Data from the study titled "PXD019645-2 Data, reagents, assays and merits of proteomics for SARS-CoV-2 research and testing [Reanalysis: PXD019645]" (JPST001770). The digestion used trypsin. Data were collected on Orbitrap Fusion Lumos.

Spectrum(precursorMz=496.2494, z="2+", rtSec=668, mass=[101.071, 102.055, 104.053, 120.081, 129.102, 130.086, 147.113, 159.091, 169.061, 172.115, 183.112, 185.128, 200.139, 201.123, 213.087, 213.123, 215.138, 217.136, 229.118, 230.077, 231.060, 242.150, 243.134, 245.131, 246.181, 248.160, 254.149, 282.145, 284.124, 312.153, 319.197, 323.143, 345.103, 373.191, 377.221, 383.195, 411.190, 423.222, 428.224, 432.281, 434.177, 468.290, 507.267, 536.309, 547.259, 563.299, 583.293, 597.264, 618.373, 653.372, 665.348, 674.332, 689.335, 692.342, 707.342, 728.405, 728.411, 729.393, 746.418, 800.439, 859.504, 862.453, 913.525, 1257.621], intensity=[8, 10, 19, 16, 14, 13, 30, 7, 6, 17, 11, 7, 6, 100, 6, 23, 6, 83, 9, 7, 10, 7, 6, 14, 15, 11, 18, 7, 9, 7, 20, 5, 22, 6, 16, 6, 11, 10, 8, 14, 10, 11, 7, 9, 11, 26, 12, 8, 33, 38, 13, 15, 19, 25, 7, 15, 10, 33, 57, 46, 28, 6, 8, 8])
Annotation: 147.113 (y1 +K) | 246.181 (y2 +V) | 377.221 (y3 +M) | 563.299 (y4 +W) | 692.342 (y5 +E) | 862.453 (y7 +GI) | 129.102 (y1-H2O) | 130.086 (y1-NH3) | 674.332 (y5-H2O) | 169.061 (b2-H2O) | 282.145 (b3-H2O) | 411.190 (b4-H2O) | 597.264 (b5-H2O) | 102.055 (a1) | 104.053 (M immonium) | 159.091 (W immonium)
Best hit: EGIEWMVK (almost certain)
PTMs: none
Molecular formula: C45H70N10O13S
Theoretical neutral mass: 990.4845 Da
Intensity explained: 21%